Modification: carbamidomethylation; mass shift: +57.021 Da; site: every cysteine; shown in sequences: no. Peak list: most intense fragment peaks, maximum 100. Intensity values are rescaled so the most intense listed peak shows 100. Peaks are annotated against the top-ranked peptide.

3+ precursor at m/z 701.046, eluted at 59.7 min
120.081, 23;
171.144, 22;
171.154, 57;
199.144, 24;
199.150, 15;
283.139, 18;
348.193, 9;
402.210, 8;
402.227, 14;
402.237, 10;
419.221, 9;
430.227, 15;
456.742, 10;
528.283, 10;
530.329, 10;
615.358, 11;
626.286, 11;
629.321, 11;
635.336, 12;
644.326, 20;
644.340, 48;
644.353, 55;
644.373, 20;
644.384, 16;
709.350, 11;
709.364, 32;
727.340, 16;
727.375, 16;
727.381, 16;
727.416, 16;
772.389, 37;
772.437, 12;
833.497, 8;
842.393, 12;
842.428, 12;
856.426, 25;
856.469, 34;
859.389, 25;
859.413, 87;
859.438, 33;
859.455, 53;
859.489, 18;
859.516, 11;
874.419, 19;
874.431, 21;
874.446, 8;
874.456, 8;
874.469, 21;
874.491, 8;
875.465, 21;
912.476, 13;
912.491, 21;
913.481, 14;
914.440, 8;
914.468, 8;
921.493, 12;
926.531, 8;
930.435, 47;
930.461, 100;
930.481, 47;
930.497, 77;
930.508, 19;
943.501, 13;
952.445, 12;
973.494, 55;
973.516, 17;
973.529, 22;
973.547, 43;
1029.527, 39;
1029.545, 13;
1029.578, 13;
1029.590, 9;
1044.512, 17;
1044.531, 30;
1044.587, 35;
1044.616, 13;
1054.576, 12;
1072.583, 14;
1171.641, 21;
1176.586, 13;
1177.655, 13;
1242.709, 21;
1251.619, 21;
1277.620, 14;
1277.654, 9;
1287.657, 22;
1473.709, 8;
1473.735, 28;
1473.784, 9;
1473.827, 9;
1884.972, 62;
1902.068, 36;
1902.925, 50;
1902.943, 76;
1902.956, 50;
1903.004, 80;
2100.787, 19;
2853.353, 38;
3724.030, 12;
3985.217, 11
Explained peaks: 644.353 = y5, 859.438 = y7 +SQ, 430.227 = y7++, 930.481 = y8 +A, 1029.545 = y9 +V, 1277.654 = y11 +TF, 1473.784 = y13 +PV, 1903.004 = y17, 199.144 = b2 +VV, 1072.583 = b10, 1171.641 = b11 +V, 1242.709 = b12 +A, 842.428 = y7-NH3, 912.476 = y8-H2O, 456.742 = y8-H2O++, 1884.972 = y17-H2O, 1054.576 = b10-H2O, 1044.587 = a10, 120.081 = imm. F, 913.481 = y8-H2O 13C
Likeliest peptide: VVPANFPVTFVASQNQNLR - probable
PTMs: none; Formula: C95H149N27O27; Share of listed intensity explained: 22%; Bond coverage: 7 of 18; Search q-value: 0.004; Neutral mass: 2100.116 Da; Order not fixed by the main ion series: P3-F6, P7-V8, T9-F10, S13-Q14, N15-R19

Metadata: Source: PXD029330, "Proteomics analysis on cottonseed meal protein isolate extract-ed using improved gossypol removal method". The origin of the sample is Gossypium hirsutum. Cleavage enzyme: trypsin. Recorded on TripleTOF 6600.